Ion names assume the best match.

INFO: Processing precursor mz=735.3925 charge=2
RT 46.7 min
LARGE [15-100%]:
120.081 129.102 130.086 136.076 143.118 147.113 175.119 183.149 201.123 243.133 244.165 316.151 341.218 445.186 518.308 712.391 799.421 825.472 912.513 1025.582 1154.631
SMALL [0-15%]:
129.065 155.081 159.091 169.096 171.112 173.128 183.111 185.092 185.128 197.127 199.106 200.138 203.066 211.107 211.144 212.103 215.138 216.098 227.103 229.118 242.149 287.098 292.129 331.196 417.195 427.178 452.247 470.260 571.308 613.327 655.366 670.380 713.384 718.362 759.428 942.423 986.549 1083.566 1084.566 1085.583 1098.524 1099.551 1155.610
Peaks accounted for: 147.11 -> y_1+ +K | 244.17 -> y_2+ +P | 341.22 -> y_3+ +P | 470.26 -> y_4+ +E | 571.31 -> y_5+ +T | 670.38 -> y_6+ +V | 799.42 -> y_7+ +E | 912.51 -> y_8+ +L | 1025.58 -> y_9+ +I | 1154.63 -> y_10+ +E | 203.07 -> b_2+ +SD | 316.15 -> b_3+ +I | 445.19 -> b_4+ +E | 129.10 -> y_1-H2O+ | 130.09 -> y_1-NH3+ | 452.25 -> y_4-H2O+ | 427.18 -> b_4-H2O+ | 417.20 -> a_4+
Peptide candidates:
#1 SDIEILEVTEPPK (confidence 0.99)
Calculated mass: 1468.7661 Da
Observed mass: 1468.770 Da
Residues the ladder does not order: S1-D2

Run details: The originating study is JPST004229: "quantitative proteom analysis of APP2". Sample source (organism): Arabidopsis thaliana. The study examines how Rubisco large subunit (RbcL) in Arabidopsis is processed at its N-terminus by chloroplast aminopeptidases (MetAP1C, AMPP2) and the acetyltransferase GNAT7. It asks how disrupting this pathway affects Rubisco assembly, stimulation and stability. This dataset is a quantitative proteome analysis related to AMPP2. The peptides result from digestion with trypsin. The instrument in this experiment was Orbitrap Exploris 480; ions were fragmented by HCD.